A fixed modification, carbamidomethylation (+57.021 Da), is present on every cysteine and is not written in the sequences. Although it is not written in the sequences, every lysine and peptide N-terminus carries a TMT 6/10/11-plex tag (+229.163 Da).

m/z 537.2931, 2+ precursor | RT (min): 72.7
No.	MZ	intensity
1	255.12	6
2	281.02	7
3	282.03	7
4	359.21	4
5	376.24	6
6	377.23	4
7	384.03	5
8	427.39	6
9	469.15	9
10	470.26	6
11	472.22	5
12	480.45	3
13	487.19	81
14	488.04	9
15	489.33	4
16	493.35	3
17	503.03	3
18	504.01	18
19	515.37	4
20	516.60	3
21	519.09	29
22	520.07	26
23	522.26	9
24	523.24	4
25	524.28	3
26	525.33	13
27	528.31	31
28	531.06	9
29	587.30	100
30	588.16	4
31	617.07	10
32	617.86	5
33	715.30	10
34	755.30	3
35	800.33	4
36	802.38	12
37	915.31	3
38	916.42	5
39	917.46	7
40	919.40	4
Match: ELDQSPR
Match confidence: high, 98%
Not ruled out: none
PTMs: only the fixed ones; Monoisotopic mass: 1072.5716 Da; Precursor mass error: +0.1 ppm; Cleavages seen: 3 of 6; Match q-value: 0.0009; Observed mass: 1072.572 Da
Ion assignments:
- b3, 587.30
- y4, 487.19
- p-H2O++, 528.31
- b5, 802.38
- y6 or b4, 715.30
- y4-H2O, 469.15
- y4 M+1, 488.04
- y2-NH3, 255.12
- b2, 472.22
- b3 M+1, 588.16

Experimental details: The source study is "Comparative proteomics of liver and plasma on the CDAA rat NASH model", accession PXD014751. The sample analysed here came from Rattus norvegicus. The sample: strain: Han Wistar (RjHan:WI); time: 12 weeks on diet; diet: CDAA and CSAA animals mixed in one TMT plex. The enzyme used for digestion was trypsin. Fragmentation: CID; instrument: Orbitrap Fusion Lumos. Fragment tolerance: 0.5 m/z.